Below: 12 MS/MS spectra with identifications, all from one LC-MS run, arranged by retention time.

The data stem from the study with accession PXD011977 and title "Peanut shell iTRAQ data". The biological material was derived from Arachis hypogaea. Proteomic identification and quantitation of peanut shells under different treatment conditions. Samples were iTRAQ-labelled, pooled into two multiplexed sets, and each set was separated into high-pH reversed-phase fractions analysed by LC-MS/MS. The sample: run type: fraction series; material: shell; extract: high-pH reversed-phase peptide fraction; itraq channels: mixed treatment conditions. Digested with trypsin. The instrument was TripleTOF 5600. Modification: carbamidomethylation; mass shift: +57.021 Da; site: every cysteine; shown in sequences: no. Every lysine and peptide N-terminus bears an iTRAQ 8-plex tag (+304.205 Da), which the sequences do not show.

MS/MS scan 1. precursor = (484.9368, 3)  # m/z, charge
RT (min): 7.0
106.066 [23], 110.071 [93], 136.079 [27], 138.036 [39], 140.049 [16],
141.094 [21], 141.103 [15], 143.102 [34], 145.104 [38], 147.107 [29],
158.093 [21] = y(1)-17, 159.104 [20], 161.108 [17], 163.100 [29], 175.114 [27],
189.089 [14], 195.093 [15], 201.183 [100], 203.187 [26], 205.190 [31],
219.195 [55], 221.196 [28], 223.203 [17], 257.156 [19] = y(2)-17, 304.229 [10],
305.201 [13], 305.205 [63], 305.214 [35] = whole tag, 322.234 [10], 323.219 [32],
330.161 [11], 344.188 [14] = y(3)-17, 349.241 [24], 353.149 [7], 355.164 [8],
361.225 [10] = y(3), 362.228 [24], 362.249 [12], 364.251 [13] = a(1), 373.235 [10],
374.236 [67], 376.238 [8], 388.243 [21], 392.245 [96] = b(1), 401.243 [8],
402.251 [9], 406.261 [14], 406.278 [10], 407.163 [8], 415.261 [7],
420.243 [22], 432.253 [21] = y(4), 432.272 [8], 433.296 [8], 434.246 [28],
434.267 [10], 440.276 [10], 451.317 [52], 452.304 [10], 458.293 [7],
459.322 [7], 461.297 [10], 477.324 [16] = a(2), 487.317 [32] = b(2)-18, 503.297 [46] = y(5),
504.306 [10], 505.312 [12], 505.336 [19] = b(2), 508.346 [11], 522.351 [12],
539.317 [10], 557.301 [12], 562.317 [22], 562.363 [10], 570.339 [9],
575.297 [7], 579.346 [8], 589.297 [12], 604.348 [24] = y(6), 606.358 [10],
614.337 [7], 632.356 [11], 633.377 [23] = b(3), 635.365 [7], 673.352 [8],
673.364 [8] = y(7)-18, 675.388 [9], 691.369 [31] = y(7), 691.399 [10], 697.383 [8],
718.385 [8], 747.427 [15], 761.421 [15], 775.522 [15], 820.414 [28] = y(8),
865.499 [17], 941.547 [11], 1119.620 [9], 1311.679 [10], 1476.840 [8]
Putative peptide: SIQESTAASVR
Assignment confidence: almost certain
Modifications: only the fixed ones | Precursor neutral mass: 1451.789 Da

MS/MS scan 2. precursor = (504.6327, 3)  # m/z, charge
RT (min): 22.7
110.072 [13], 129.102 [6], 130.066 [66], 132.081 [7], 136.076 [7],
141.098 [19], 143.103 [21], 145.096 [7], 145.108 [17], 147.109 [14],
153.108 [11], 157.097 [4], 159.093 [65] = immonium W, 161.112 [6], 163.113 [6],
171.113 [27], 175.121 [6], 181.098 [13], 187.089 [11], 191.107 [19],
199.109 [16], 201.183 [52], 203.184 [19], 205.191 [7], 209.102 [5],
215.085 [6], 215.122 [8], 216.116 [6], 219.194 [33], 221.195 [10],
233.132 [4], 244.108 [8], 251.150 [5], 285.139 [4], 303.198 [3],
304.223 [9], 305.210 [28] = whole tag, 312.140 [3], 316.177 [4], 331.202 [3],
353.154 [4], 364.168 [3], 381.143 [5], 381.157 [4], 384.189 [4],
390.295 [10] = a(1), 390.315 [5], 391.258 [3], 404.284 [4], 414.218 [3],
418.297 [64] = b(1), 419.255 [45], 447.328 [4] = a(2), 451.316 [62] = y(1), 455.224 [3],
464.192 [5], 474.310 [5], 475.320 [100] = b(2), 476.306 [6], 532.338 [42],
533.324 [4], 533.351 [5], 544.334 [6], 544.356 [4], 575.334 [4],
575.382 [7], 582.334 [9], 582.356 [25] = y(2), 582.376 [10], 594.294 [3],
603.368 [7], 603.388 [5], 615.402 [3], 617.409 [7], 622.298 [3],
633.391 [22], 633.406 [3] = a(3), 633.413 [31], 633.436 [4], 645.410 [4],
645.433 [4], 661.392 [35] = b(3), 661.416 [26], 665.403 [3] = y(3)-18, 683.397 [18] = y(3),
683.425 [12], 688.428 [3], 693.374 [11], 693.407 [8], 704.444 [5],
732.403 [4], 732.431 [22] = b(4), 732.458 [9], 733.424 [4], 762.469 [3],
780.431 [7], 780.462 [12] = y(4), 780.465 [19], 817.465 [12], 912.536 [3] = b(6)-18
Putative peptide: LGWAPTMK
Assignment confidence: almost certain
Modifications: only the fixed ones | Protein: NAD-dependent epimerase/dehydratase domain-containing protein (Ahy_A06g027525, A0A445CNY6) | Precursor neutral mass: 1510.876 Da

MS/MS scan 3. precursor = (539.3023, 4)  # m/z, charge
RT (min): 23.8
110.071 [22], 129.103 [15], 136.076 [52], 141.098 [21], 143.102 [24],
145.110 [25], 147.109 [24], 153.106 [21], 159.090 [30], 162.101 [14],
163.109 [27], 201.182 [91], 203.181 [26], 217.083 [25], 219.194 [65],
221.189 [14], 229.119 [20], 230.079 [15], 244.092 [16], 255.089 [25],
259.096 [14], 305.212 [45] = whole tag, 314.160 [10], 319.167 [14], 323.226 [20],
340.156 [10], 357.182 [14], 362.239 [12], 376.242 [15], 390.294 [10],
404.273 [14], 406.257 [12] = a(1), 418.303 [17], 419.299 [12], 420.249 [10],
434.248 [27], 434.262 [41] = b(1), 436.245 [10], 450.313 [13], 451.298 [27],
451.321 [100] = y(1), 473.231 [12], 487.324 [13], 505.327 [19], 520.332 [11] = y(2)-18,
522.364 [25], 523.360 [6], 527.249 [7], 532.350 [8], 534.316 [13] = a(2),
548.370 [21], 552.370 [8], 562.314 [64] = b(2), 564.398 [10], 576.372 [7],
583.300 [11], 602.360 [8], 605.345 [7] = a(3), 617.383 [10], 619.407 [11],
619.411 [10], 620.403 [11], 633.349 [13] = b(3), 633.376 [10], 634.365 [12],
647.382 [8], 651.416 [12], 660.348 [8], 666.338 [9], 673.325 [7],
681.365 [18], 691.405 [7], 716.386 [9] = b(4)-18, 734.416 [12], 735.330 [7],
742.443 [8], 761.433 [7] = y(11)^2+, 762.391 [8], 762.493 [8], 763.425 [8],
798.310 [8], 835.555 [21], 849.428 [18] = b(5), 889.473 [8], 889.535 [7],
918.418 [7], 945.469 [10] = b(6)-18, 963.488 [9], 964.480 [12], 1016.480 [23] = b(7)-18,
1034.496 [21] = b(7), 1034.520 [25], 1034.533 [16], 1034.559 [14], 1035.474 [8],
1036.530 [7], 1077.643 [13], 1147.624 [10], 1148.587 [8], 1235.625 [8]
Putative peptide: EQATDNAILDQISK
Assignment confidence: highly likely
Modifications: only the fixed ones | Precursor neutral mass: 2153.180 Da

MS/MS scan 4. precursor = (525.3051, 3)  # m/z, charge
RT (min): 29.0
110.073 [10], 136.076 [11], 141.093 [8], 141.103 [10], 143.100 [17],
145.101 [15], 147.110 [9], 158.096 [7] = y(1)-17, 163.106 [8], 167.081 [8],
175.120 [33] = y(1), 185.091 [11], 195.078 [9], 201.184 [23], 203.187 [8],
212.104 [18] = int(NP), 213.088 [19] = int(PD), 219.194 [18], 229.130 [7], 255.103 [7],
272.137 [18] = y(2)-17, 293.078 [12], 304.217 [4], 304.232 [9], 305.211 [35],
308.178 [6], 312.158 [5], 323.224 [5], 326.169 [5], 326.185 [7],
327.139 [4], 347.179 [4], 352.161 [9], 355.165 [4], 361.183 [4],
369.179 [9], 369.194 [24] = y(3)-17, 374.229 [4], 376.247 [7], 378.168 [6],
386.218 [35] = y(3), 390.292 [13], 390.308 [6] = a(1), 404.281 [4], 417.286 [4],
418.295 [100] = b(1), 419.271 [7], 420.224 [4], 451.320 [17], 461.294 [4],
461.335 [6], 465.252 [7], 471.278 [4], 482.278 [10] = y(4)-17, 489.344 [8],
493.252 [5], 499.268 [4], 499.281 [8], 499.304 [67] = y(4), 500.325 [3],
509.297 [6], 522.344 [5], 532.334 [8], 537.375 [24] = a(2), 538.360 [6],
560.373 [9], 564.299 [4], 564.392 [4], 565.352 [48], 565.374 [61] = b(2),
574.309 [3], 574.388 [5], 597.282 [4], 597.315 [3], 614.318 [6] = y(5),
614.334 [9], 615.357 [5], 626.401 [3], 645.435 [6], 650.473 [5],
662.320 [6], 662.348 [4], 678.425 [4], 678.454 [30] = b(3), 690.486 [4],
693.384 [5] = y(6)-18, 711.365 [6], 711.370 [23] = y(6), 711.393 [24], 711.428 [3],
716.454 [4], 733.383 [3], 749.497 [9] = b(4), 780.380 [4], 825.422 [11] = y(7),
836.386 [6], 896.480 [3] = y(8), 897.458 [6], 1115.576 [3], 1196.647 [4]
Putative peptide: LFLANPDLPNR
Assignment confidence: almost certain
Modifications: only the fixed ones | Protein: NADH:flavin oxidoreductase/NADH oxidase N-terminal domain-containing protein (Ahy_B06g085741, A0A444YVF5) | Precursor neutral mass: 1572.893 Da

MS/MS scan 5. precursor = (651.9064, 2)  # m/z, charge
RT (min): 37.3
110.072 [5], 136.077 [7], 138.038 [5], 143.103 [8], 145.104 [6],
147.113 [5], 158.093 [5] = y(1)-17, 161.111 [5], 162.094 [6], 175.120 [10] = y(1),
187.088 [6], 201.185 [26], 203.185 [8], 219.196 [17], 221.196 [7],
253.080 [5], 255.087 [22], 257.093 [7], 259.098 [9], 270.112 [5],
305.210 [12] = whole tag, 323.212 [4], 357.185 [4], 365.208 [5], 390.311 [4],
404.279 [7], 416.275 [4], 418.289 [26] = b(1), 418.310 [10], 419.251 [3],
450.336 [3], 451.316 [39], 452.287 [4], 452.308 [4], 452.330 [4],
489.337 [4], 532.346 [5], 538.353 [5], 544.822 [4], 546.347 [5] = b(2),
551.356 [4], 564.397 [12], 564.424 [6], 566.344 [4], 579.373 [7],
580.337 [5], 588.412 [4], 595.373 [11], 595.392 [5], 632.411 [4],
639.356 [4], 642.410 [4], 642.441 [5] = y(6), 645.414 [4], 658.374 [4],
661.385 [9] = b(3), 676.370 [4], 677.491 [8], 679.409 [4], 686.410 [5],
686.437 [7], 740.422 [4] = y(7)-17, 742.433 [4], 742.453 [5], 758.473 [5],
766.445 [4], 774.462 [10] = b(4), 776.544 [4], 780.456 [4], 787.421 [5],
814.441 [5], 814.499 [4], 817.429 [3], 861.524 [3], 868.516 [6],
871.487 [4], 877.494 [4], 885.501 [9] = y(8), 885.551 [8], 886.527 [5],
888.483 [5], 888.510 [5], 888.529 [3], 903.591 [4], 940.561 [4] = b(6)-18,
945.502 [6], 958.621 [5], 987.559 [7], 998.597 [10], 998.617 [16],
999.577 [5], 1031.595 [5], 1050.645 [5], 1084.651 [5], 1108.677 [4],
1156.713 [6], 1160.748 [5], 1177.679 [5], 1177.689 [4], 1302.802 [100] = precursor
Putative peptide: LQDLIAVAR
Assignment confidence: highly likely
Modifications: only the fixed ones | Precursor neutral mass: 1301.798 Da
Probable second peptide in the scan: LGPNMAVQGNVDPGVLFGSK [z=4] - 451.32 is y(1) | 595.37 is y(3) | 686.41 is b(4) | 742.43 is y(4) | 888.48 is b(6) | 987.56 is b(7)

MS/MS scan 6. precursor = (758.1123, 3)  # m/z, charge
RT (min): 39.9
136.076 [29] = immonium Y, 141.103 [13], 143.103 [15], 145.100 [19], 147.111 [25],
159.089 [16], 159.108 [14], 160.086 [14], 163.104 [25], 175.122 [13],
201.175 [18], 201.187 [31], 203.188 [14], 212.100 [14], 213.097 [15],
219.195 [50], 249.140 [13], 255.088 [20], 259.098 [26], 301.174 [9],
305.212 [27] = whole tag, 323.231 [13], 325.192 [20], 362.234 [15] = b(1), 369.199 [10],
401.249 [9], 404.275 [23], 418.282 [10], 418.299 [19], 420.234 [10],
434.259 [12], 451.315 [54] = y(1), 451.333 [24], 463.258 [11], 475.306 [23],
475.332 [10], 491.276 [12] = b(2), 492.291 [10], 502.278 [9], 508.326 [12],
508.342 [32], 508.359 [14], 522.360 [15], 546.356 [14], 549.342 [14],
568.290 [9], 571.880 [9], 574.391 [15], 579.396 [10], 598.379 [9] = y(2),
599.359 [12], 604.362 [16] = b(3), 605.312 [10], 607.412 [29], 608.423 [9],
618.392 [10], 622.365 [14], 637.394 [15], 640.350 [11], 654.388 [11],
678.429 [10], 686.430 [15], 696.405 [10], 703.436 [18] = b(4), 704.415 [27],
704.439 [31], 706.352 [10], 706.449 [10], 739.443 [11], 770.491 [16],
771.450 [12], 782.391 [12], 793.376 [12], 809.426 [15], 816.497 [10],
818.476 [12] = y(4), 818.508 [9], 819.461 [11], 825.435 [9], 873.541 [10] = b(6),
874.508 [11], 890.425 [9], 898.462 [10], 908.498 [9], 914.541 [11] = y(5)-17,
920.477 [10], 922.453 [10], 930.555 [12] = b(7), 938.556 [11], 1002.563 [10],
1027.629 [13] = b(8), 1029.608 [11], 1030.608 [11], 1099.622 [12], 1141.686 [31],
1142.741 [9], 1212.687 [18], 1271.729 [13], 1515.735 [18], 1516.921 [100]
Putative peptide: GEIVIGGPNVTLGYFK
Assignment confidence: highly likely
Modifications: only the fixed ones | Precursor neutral mass: 2271.315 Da

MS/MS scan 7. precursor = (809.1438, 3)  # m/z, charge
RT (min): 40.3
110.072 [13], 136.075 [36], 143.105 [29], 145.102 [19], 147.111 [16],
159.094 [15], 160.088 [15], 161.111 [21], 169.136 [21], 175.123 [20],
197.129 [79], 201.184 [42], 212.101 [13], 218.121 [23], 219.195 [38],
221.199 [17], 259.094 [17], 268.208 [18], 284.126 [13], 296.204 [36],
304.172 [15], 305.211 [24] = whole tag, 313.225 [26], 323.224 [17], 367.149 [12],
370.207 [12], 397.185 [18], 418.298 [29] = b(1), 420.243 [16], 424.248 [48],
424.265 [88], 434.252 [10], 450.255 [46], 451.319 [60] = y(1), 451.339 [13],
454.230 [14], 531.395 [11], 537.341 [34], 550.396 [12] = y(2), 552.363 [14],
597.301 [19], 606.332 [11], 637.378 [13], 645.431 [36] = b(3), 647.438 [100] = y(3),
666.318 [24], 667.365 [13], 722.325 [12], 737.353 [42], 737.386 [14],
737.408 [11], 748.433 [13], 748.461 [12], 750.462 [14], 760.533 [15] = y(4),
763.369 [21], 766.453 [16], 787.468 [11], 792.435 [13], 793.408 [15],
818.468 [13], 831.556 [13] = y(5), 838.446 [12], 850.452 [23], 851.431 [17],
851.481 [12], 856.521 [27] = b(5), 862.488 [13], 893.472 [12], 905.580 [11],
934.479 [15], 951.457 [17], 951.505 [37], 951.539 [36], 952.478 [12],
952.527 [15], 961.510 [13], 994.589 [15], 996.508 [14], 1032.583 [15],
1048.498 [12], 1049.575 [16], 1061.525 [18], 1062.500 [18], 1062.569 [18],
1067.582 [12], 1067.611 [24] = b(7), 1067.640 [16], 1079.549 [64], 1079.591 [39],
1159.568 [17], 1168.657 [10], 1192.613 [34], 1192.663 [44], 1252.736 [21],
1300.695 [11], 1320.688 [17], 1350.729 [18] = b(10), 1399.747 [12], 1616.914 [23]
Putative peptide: LLNPNPNPEGMLAIPVK
Assignment confidence: highly likely
Modifications: only the fixed ones | Protein: BRO1 domain-containing protein (Ahy_A02g009722, A0A445EHW1) | Precursor neutral mass: 2424.410 Da

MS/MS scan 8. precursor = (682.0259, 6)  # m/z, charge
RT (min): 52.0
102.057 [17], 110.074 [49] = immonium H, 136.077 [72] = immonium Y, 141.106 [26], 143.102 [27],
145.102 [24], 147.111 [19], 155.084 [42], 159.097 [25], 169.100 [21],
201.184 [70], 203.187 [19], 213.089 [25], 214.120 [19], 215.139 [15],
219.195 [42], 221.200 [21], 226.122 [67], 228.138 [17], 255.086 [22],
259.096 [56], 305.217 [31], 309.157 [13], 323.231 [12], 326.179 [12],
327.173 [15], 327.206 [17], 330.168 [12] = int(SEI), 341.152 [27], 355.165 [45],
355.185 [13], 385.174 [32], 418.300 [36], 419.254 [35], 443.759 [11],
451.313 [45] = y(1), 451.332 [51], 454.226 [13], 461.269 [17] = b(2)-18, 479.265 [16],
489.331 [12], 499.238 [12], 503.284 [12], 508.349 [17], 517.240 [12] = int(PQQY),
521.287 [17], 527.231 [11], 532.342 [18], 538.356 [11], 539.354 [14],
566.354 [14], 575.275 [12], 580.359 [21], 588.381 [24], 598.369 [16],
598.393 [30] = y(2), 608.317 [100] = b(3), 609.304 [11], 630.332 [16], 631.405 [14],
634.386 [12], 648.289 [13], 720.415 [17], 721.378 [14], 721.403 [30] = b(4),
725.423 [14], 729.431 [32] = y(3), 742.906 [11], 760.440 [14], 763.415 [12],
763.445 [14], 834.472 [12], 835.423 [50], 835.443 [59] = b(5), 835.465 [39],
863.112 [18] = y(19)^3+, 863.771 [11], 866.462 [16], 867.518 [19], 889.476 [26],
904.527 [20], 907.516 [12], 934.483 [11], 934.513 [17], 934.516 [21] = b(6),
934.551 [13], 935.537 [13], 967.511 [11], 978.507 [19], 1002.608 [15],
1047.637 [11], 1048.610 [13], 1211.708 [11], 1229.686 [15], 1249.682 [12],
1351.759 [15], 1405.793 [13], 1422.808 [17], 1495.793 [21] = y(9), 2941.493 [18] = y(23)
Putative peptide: SSEINVLVPGAEPAGDWVEHSLPQQYIHMFK
Assignment confidence: highly likely
Modifications: only the fixed ones | Protein: Adenylyl cyclase-associated protein (Ahy_A07g036299, A0A445CFT3) | Precursor neutral mass: 4086.112 Da

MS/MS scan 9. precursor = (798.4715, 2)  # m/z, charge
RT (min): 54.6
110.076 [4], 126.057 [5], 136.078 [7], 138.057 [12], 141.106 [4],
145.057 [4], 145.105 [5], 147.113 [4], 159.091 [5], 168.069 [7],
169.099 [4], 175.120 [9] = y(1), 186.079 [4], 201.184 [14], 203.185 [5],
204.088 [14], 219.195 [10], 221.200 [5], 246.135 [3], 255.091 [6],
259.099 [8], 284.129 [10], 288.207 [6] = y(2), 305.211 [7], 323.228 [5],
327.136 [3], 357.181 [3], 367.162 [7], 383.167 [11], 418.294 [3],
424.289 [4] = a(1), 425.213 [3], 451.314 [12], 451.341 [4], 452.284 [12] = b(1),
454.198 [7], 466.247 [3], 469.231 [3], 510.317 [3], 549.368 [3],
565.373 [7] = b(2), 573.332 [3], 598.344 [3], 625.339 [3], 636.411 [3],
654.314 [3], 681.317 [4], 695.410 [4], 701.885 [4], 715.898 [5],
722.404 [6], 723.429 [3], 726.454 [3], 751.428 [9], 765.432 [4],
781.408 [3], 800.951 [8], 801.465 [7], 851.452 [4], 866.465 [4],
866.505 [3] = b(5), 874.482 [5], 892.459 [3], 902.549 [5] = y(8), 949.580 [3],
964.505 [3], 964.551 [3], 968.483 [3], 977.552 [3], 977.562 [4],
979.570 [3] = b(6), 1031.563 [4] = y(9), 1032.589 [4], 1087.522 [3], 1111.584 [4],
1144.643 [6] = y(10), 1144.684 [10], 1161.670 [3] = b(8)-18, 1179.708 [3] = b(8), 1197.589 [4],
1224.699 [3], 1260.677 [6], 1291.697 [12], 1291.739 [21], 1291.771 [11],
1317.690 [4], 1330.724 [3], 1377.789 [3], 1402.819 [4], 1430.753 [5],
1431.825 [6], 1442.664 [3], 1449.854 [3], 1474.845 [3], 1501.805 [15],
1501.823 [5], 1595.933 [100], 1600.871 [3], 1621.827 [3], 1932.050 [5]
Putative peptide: FIETALLSELR
Assignment confidence: highly likely
Modifications: only the fixed ones | Precursor neutral mass: 1594.928 Da

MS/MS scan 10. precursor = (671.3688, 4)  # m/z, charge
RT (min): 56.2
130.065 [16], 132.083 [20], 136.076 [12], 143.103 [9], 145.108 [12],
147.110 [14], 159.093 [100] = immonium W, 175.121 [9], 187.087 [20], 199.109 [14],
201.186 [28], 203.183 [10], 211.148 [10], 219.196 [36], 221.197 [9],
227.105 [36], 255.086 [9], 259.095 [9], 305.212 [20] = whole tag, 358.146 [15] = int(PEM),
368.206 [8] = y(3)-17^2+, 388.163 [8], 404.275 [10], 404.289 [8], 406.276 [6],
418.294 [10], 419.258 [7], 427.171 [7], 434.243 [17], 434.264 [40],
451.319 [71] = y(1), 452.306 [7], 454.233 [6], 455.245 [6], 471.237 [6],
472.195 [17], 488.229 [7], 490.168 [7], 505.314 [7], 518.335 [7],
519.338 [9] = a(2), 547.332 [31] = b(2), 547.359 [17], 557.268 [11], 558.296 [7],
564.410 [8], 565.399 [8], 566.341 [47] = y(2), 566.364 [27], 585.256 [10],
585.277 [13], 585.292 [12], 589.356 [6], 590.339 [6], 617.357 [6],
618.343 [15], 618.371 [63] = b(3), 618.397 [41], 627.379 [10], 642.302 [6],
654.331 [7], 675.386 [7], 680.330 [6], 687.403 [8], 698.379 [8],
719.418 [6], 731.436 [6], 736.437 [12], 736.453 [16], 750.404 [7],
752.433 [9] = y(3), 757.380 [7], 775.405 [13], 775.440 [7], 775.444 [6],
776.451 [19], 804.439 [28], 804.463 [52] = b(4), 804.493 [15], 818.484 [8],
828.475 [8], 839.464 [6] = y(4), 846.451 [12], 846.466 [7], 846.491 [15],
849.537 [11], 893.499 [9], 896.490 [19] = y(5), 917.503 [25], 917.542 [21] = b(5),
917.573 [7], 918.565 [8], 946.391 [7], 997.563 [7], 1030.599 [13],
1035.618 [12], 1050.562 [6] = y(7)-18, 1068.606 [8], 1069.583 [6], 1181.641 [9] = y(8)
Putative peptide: EIAWIPEMNLLATGSWDK
Assignment confidence: almost certain
Modifications: only the fixed ones | Precursor neutral mass: 2681.446 Da
Probable second peptide in the scan: VNAEGAALQGSGWVWLGLDK [z=4] - 736.45 is y(4) | 846.47 is b(6) | 849.54 is y(5) | 917.50 is b(7) | 1035.62 is y(6)

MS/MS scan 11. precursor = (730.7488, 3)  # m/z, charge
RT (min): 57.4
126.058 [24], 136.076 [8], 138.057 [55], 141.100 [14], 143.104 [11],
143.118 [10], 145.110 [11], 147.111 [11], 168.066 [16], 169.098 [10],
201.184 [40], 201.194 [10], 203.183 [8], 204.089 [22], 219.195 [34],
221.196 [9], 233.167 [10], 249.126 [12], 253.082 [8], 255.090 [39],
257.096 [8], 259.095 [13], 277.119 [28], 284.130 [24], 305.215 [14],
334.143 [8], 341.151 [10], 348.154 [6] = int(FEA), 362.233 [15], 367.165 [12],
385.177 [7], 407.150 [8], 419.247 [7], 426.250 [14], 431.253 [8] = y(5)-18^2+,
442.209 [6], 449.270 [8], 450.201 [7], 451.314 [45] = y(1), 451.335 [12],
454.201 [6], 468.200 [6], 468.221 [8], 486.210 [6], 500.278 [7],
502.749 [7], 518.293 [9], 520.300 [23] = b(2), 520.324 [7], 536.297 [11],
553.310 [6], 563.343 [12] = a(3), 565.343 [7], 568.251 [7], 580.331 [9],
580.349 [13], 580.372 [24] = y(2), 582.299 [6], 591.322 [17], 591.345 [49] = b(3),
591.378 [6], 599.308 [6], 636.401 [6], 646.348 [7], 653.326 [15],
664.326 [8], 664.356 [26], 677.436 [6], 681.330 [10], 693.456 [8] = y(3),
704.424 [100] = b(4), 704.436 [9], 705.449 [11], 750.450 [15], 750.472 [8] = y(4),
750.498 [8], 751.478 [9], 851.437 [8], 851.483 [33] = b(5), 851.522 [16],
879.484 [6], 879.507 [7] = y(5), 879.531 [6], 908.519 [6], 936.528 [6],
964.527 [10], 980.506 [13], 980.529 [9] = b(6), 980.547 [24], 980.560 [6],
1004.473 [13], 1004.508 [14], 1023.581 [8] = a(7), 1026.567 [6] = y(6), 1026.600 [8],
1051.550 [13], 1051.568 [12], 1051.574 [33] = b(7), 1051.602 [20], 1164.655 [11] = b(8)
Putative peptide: TNALFEALFEGIEK
Assignment confidence: almost certain
Modifications: only the fixed ones | Precursor neutral mass: 2189.225 Da

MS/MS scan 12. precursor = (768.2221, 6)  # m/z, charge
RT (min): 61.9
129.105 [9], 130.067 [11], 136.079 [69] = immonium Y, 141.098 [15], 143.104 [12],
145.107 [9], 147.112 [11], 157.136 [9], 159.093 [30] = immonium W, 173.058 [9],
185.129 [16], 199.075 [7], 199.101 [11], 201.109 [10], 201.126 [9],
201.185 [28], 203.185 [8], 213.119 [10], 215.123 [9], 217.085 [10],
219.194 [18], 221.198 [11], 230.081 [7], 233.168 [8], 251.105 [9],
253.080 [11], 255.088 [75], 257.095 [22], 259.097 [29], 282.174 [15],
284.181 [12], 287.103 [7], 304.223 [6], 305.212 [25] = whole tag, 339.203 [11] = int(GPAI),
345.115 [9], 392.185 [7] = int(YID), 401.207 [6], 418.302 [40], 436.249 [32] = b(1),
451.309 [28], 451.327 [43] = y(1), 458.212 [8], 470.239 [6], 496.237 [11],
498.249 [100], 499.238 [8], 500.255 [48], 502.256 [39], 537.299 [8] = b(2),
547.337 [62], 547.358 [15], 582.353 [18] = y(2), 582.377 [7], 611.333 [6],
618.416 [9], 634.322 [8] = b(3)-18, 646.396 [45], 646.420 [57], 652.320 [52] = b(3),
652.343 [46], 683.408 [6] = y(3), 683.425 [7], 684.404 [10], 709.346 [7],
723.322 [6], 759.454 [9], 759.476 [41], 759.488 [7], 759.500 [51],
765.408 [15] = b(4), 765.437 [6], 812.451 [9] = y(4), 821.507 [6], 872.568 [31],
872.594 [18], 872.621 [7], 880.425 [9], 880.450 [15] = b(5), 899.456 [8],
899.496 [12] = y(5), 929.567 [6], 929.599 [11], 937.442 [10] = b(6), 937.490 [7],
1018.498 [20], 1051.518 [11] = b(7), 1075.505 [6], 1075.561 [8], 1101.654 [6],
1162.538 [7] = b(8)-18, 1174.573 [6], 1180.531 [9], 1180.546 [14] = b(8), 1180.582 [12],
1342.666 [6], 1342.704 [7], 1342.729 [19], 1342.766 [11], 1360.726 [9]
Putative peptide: MTDIDGNEYIDYVGSWGPAIIGHADDQVLAALSETMK
Assignment confidence: highly likely
Modifications: only the fixed ones | Protein: glutamate-1-semialdehyde 2,1-aminomutase (Ahy_A03g016588, A0A445E3R9) | Precursor neutral mass: 4603.289 Da